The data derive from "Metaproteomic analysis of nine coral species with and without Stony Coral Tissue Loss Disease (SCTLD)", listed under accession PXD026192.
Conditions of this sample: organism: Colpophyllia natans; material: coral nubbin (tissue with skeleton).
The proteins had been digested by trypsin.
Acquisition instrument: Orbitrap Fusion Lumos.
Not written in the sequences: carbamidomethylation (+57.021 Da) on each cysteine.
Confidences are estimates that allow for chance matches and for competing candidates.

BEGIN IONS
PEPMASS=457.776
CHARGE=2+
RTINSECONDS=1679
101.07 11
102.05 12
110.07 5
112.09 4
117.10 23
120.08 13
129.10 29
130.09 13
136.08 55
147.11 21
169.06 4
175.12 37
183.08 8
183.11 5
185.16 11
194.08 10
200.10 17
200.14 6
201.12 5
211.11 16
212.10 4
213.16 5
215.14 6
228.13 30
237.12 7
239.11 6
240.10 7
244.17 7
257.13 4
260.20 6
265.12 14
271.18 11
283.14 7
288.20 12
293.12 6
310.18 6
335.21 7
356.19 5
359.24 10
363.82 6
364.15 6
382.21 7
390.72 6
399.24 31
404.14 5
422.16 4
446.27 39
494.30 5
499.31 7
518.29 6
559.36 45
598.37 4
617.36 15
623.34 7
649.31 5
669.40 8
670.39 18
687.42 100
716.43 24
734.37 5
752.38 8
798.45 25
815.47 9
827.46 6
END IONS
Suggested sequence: VQQLSAIR
ID confidence: confident, 99%
Mods: none | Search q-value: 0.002 | Precursor neutral mass: 913.537 Da | Stretches of unproven order: none
Fragment ions: 101.07 -> immonium Q, 112.09 -> immonium R-NH3, 175.12 -> y(1), 183.11 -> internal LS-H2O, 200.14 -> a(2), 201.12 -> internal LS, 211.11 -> b(2)-NH3, 228.13 -> b(2), 257.13 -> internal QQ, 271.18 -> y(2)-NH3, 288.20 -> y(2), 335.21 -> y(6)-H2O(2+), 356.19 -> b(3), 359.24 -> y(3), 399.24 -> y(7)-H2O(2+), 446.27 -> y(4), 559.36 -> y(5), 669.40 -> y(6)-H2O, 670.39 -> y(6)-NH3, 687.42 -> y(6), 798.45 -> y(7)-NH3, 815.47 -> y(7)